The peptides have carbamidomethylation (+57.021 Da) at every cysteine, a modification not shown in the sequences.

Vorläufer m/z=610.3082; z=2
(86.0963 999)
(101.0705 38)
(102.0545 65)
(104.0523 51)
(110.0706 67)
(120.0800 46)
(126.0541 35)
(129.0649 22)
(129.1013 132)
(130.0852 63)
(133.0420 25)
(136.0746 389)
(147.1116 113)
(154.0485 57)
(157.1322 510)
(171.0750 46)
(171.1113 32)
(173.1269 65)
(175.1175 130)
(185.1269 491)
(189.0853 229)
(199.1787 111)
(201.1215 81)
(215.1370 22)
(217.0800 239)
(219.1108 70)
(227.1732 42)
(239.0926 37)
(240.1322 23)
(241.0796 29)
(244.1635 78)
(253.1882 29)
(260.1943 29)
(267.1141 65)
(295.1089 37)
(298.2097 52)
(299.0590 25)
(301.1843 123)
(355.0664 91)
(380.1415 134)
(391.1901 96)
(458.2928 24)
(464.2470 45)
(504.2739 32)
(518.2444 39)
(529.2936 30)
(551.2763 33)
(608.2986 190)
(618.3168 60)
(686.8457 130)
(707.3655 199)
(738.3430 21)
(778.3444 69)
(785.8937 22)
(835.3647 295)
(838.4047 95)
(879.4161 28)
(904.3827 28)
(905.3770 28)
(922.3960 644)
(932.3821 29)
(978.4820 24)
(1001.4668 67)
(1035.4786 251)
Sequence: ALLSGCNLSER
Certainty: 0.99
Modifications: only the fixed ones
Chemical formula: C49H86N16O18S
Calculated mass: 1218.6027 Da
Precursor mass error: -0.7 ppm
Explained intensity: 56%
Bonds covered: 8 of 10
Interpreted peaks: y1 at 175.1175 | y3 at 391.1901 | y4 at 504.2739 | y5 at 618.3168 | y6 at 778.3444 | y7 at 835.3647 | y8 at 922.3960 | y9 at 1035.4786 | y9++ at 518.2444 | b2 at 185.1269 | b3 at 298.2097 | y8-H2O at 904.3827 | y8-NH3 at 905.3770 | a2 at 157.1322 | internal LS-CO at 173.1269 | internal LL-CO at 199.1787 | internal LS at 201.1215 | internal LL at 227.1732 | imm L/I at 86.0963 | imm E at 102.0545 | imm C(cam) at 133.0420
Probably mixed in: SEYMVGSYGPK, 2+, precursor 609.28. Ions: y1 at 147.1116 | b2 at 217.0800 | y2 at 244.1635 | y3 at 301.1843 | b3 at 380.1415 | y4 at 464.2470 | y5 at 551.2763 | y6 at 608.2986 | y7 at 707.3655 | y8 at 838.4047 | y9 at 1001.4668

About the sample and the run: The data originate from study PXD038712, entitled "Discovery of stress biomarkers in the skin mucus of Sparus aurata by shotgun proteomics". The material is from Sparus aurata. Recorded for this sample: material: skin mucus; treatment: repeated net-handling. The proteins were cleaved with trypsin. The instrument was Q Exactive.